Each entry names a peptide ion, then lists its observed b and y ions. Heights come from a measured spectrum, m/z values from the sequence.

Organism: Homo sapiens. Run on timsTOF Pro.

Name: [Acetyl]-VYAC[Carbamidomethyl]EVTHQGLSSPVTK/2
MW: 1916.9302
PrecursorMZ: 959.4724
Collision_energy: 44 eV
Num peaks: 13
376.187 36 b(3)
444.282 100 y(4)
536.217 47 b(4)
618.346 45 y(6)
665.260 46 b(5)
731.430 34 y(7)
764.328 29 b(6)
788.451 15 y(8)
865.376 59 b(7)
1002.435 26 b(8)
1053.569 45 y(10)
1154.616 49 y(11)
1253.685 39 y(12)

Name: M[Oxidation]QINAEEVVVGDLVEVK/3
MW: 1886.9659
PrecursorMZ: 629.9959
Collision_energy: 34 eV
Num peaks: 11
246.181 71 y(2)
375.224 57 y(3)
474.292 60 y(4)
587.376 38 y(5)
702.403 40 y(6)
703.308 5 b(6)
759.425 76 y(7)
858.493 100 y(8)
957.562 64 y(9)
1056.630 37 y(10)
1185.672 37 y(11)

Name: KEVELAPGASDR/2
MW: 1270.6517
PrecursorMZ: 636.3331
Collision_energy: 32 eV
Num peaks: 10
357.213 86 b(3)
486.256 92 b(4)
599.340 62 b(5)
602.289 85 y(6)
670.377 74 b(6)
673.326 78 y(7)
786.410 87 y(8)
915.453 71 y(9)
1014.521 100 y(10)
1143.564 88 y(11)

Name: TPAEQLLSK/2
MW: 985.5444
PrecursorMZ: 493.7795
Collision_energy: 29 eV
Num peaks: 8
399.187 30 b(4)
460.313 8 y(4)
527.246 57 b(5)
588.372 56 y(5)
640.330 50 b(6)
717.414 90 y(6)
788.451 76 y(7)
885.504 100 y(8)

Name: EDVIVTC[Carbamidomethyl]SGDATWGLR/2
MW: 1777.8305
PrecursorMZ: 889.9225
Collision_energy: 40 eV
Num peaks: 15
245.077 62 b(2)
344.145 72 b(3)
345.224 57 y(3)
457.229 100 b(4)
556.298 63 b(5)
632.352 59 y(5)
657.345 50 b(6)
703.389 21 y(6)
818.416 37 y(7)
875.437 13 y(8)
962.469 52 y(9)
1076.456 54 b(10)
1122.500 63 y(10)
1223.547 40 y(11)
1322.616 28 y(12)

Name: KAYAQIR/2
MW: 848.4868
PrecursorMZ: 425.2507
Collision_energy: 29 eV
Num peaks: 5
363.203 72 b(3)
416.262 67 y(3)
487.299 59 y(4)
650.362 100 y(5)
721.399 63 y(6)